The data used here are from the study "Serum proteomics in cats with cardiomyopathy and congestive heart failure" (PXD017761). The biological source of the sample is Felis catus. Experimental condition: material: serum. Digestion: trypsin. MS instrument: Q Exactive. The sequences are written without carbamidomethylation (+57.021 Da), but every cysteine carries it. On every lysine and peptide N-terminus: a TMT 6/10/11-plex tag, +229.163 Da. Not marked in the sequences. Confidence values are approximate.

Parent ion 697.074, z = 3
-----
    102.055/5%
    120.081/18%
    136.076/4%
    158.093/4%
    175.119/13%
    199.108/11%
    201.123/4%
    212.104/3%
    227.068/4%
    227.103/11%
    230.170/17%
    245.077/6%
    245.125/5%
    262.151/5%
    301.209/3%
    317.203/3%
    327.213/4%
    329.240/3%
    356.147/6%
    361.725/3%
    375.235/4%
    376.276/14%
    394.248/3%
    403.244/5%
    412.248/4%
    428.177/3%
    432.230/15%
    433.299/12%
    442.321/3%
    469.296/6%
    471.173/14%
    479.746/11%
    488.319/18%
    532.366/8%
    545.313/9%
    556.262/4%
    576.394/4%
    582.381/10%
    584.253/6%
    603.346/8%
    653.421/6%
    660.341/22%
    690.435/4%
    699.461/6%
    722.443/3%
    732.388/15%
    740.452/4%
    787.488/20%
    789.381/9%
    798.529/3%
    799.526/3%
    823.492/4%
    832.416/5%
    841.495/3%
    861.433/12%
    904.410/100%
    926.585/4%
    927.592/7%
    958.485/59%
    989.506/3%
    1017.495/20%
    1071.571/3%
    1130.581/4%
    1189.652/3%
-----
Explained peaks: 376.28 y1 +K, 576.39 y3 +SL, 690.44 y4 +N, 787.49 y5 +P, 394.25 y5++, 301.21 b1 +A, 469.30 b3 +PA, 582.38 b4 +I, 653.42 b5 +A, 740.45 b6 +S, 841.50 b7 +T, 1189.65 b10 +FSN, 722.44 b6-H2O, 823.49 b7-H2O, 120.08 immonium F, 230.17 tag ion
Suggested sequence: APAIASTFSNIPNSLK
Certainty: confident, 99%
Modified residues: only the fixed ones
Chemical formula: C89[13C]8H159N21[15N]2O27
Calculated mass: 2088.1985 Da
Intensity explained: 20%
Backbone bonds with an ion: 11 of 15
Neutral mass: 2088.200 Da